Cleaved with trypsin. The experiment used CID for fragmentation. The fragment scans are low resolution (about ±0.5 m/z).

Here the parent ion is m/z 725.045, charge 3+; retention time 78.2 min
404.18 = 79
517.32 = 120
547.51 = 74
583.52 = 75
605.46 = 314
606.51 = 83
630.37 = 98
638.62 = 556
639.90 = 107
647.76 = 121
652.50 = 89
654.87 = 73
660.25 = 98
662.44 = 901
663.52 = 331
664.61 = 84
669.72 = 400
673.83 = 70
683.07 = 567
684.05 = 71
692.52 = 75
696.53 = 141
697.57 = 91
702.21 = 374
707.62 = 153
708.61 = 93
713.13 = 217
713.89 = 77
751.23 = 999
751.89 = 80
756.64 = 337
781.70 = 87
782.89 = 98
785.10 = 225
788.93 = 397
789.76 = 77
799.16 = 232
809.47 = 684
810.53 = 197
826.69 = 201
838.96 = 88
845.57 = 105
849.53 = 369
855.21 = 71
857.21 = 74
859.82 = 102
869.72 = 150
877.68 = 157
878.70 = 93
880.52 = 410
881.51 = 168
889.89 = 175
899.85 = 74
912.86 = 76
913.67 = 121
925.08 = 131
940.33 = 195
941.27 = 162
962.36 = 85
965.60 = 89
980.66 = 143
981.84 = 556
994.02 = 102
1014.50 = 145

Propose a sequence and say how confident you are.
#1 YSSTSAVGGAVLSLAFGPDVFK (prob. 99%)

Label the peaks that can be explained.
605.46 y5
662.44 y6
809.47 y7
880.52 y8
788.93 y16 2+
962.36 y20 2+
696.53 b7
980.66 b11
547.51 b12 2+
683.07 b15 2+
756.64 b16 2+
785.10 b17 2+
606.51 y5 13C
663.52 y6 13C

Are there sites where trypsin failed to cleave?
Zero missed sites.

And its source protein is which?
Glucose-6-phosphate isomerase (pgi, A0A1M5WR47, Butyrivibrio fibrisolvens), residues 272 to 293.